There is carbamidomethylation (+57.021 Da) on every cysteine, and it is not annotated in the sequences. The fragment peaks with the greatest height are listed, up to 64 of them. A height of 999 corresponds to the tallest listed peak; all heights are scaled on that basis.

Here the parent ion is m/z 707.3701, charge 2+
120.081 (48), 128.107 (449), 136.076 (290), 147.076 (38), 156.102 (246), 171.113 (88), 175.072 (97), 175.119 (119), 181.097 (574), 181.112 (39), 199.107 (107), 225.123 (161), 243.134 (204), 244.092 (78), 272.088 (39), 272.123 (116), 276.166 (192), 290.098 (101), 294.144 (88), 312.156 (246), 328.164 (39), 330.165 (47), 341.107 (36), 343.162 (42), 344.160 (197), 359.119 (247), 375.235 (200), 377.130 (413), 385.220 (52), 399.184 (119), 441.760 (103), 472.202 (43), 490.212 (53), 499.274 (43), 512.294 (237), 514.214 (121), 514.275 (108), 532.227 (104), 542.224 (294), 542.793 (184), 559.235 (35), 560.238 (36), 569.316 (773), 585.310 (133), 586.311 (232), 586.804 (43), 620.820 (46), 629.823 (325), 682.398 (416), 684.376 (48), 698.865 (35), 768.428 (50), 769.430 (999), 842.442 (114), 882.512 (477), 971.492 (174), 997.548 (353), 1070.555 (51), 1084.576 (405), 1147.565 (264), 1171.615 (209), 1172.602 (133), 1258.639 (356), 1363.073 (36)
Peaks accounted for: 128.107 is a1; 147.076 is int. SS-CO; 156.102 is b1; 171.113 is int. LG; 175.072 is int. SS; 175.119 is y1; 225.123 is b2-H2O; 243.134 is b2; 272.088 is int. SSD-H2O; 276.166 is y2; 290.098 is int. SSD; 312.156 is b3-H2O; 330.165 is b3; 375.235 is y3; 377.130 is int. SSSD; 385.220 is y7++; 399.184 is b4-H2O; 441.760 is y8++; 499.274 is y9++; 512.294 is y4; 514.214 is b5-H2O; 532.227 is b5; 542.793 is y10++; 569.316 is y5; 586.311 is y11++; 620.820 is y12-H2O++; 629.823 is y12++; 682.398 is y6; 698.865 is precursor-NH3++; 769.430 is y7; 882.512 is y8; 997.548 is y9; 1084.576 is y10; 1171.615 is y11; 1258.639 is y12
Candidate sequences:
  [Acetyl]-ISSSDLSLGHVTR (prob. 0.99)
Monoisotopic mass: 1412.7260 Da | Precursor error: -0.2 ppm | Matched intensity: 70% | Cleavages seen: 12 of 12 | Protein: Sedoheptulokinase (SHPK, Q9UHJ6) | Position in protein: 388-400 | Protein's organism: Homo sapiens | Stretches of unproven order: none

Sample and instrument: Sample origin: Homo sapiens. Peptides were produced with trypsin as the protease. Spectra were acquired by HCD fragmentation.